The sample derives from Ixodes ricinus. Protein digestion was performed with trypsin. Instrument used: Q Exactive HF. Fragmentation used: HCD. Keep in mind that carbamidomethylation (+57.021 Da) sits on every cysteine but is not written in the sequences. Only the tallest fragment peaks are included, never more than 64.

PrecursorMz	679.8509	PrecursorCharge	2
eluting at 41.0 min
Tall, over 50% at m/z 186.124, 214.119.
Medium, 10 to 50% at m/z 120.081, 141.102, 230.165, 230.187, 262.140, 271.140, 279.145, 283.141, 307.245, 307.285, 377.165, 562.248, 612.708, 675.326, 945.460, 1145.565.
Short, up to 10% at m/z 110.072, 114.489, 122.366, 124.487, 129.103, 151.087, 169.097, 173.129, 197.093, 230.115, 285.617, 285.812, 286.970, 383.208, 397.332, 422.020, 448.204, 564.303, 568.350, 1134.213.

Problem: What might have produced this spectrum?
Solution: {"NVSLGNVINADDK": "99%"}

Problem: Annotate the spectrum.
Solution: y1-H2O at 129.103 | a2 at 186.124 | b2-NH3 at 197.093 | b2 at 214.119 | y2 at 262.140 | int(GNV) at 271.140 | b3-H2O at 283.141 | y3 at 377.165 | y4 at 448.204 | y5 at 562.248 | y6 at 675.326 | y9 at 945.460 | y11 at 1145.565

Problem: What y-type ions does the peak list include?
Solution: y2, y3, y4, y5, y6, y9 and y11.

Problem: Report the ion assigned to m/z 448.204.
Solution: m/z 448.204 is y4: the last 4 residues (ADDK), charge 1+.

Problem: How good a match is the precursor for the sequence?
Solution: The calculated m/z is 679.8492, so the error is +2.6 ppm.

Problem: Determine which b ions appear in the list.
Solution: b2.